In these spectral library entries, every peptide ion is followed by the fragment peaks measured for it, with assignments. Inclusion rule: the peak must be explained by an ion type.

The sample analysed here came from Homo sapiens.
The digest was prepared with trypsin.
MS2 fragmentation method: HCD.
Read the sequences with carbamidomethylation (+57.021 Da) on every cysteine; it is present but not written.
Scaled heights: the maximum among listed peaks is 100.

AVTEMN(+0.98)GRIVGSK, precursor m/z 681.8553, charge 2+
```text
productMz: 129.102 | ab: 32.9 | ion: y1-18
productMz: 130.086 | ab: 20.0 | ion: y1-17
productMz: 143.118 | ab: 82.2 | ion: a2
productMz: 145.061 | ab: 19.1 | ion: int(GS)
productMz: 147.113 | ab: 32.9 | ion: y1
productMz: 171.113 | ab: 74.7 | ion: b2
productMz: 203.102 | ab: 14.0 | ion: int(TE-28)
productMz: 213.087 | ab: 12.2 | ion: int(TE-18)
productMz: 231.097 | ab: 54.0 | ion: int(TE)
productMz: 234.144 | ab: 6.0 | ion: y2
productMz: 254.150 | ab: 23.9 | ion: b3-18
productMz: 272.160 | ab: 26.9 | ion: b3
productMz: 291.166 | ab: 29.3 | ion: y3
productMz: 383.192 | ab: 33.0 | ion: b4-18
productMz: 390.234 | ab: 5.4 | ion: y4
productMz: 401.203 | ab: 21.6 | ion: b4
productMz: 416.240 | ab: 13.3 | ion: y8^2+
productMz: 477.166 | ab: 6.7 | ion: int(TEMN(+0.98))
productMz: 481.758 | ab: 28.9 | ion: y9^2+
productMz: 537.278 | ab: 6.5 | ion: y10-18^2+
productMz: 546.283 | ab: 6.1 | ion: y10^2+
productMz: 546.781 | ab: 7.4 | ion: y10^2+ isotope
productMz: 587.802 | ab: 7.4 | ion: y11-18^2+
productMz: 596.802 | ab: 99.7 | ion: y11^2+
productMz: 646.334 | ab: 12.2 | ion: y12^2+
productMz: 672.849 | ab: 17.4 | ion: precursor-18^2+
productMz: 716.441 | ab: 64.3 | ion: y7
productMz: 814.444 | ab: 7.0 | ion: y8-17
productMz: 831.465 | ab: 100.0 | ion: y8
productMz: 945.484 | ab: 7.4 | ion: y9-17
productMz: 962.506 | ab: 67.4 | ion: y9
productMz: 1072.548 | ab: 20.2 | ion: b10
productMz: 1091.553 | ab: 33.6 | ion: y10
productMz: 1192.599 | ab: 51.3 | ion: y11
```
P(correct): 99%

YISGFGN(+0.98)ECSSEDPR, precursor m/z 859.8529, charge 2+
```text
productMz: 120.081 | ab: 5.8 | ion: imm(F)
productMz: 136.076 | ab: 15.9 | ion: imm(Y)
productMz: 175.119 | ab: 4.5 | ion: y1
productMz: 201.123 | ab: 2.0 | ion: int(IS)
productMz: 249.160 | ab: 31.8 | ion: a2
productMz: 255.145 | ab: 1.4 | ion: y2-17
productMz: 272.172 | ab: 100.0 | ion: y2
productMz: 277.155 | ab: 12.3 | ion: b2
productMz: 292.129 | ab: 4.6 | ion: int(SGF)
productMz: 349.151 | ab: 1.8 | ion: int(SGFG)
productMz: 364.187 | ab: 4.1 | ion: b3
productMz: 387.198 | ab: 1.8 | ion: y3
productMz: 403.201 | ab: 1.2 | ion: b4-18
productMz: 421.211 | ab: 1.9 | ion: b4
productMz: 540.281 | ab: 4.7 | ion: a5
productMz: 568.277 | ab: 1.8 | ion: b5
productMz: 576.216 | ab: 2.1 | ion: y10^2+
productMz: 603.273 | ab: 3.2 | ion: y5
productMz: 649.750 | ab: 1.5 | ion: y11^2+
productMz: 690.305 | ab: 4.3 | ion: y6
productMz: 712.775 | ab: 1.4 | ion: y13-18^2+
productMz: 721.779 | ab: 4.7 | ion: y13^2+
productMz: 850.335 | ab: 7.5 | ion: y7
productMz: 979.377 | ab: 5.7 | ion: y8
productMz: 1094.404 | ab: 8.3 | ion: y9
productMz: 1151.427 | ab: 20.1 | ion: y10
productMz: 1298.498 | ab: 4.1 | ion: y11
productMz: 1355.521 | ab: 5.5 | ion: y12
productMz: 1442.551 | ab: 14.1 | ion: y13
productMz: 1447.529 | ab: 3.5 | ion: b13
```
P(correct): 99%

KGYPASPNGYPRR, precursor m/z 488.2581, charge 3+
```text
productMz: 136.076 | ab: 18.8 | ion: imm(Y)
productMz: 157.109 | ab: 2.8 | ion: y1-18
productMz: 168.113 | ab: 3.4 | ion: b2-18
productMz: 169.098 | ab: 18.1 | ion: b2-17
productMz: 175.119 | ab: 24.9 | ion: y1
productMz: 186.124 | ab: 4.8 | ion: b2
productMz: 238.120 | ab: 3.0 | ion: int(PAS-18)
productMz: 256.130 | ab: 5.3 | ion: int(PAS)
productMz: 331.177 | ab: 7.3 | ion: b3-18
productMz: 332.161 | ab: 4.1 | ion: b3-17
productMz: 349.186 | ab: 4.2 | ion: b3
productMz: 411.246 | ab: 4.9 | ion: y3-17
productMz: 421.718 | ab: 4.4 | ion: y7-17^2+
productMz: 428.275 | ab: 3.5 | ion: y3
productMz: 430.231 | ab: 20.5 | ion: y7^2+
productMz: 473.750 | ab: 14.1 | ion: y8^2+
productMz: 509.269 | ab: 13.0 | ion: y9^2+
productMz: 557.793 | ab: 100.0 | ion: y10^2+
productMz: 630.317 | ab: 4.4 | ion: y11-18^2+
productMz: 639.325 | ab: 15.7 | ion: y11^2+
productMz: 667.835 | ab: 39.8 | ion: y12^2+
productMz: 685.346 | ab: 4.7 | ion: int(PNGYPR)
productMz: 842.436 | ab: 6.5 | ion: y7-17
productMz: 1000.497 | ab: 4.4 | ion: y9-17
```
P(correct): 99%

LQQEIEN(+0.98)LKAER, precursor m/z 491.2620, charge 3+
```text
productMz: 175.119 | ab: 77.7 | ion: y1
productMz: 215.140 | ab: 34.0 | ion: int(EI-28)
productMz: 225.123 | ab: 37.6 | ion: b2-17
productMz: 230.113 | ab: 7.3 | ion: int(QE-28)
productMz: 240.098 | ab: 53.7 | ion: int(QE-18)
productMz: 242.150 | ab: 44.4 | ion: b2
productMz: 243.134 | ab: 15.6 | ion: int(EI)
productMz: 258.108 | ab: 12.9 | ion: int(QE)
productMz: 304.161 | ab: 16.2 | ion: y2
productMz: 308.693 | ab: 23.4 | ion: y5^2+
productMz: 358.163 | ab: 15.8 | ion: int(IEN(+0.98))
productMz: 375.199 | ab: 100.0 | ion: y3
productMz: 430.727 | ab: 11.8 | ion: y7^2+
productMz: 482.227 | ab: 16.6 | ion: b4-17
productMz: 487.268 | ab: 8.1 | ion: y8^2+
productMz: 503.293 | ab: 66.9 | ion: y4
productMz: 606.815 | ab: 34.7 | ion: y10-18^2+
productMz: 607.313 | ab: 37.4 | ion: y10-18^2+ isotope
productMz: 616.378 | ab: 63.5 | ion: y5
productMz: 671.339 | ab: 19.8 | ion: y11-17^2+
productMz: 731.406 | ab: 51.5 | ion: y6
productMz: 842.440 | ab: 13.1 | ion: y7-18
productMz: 860.447 | ab: 54.7 | ion: y7
productMz: 973.528 | ab: 35.8 | ion: y8
```
P(correct): 99%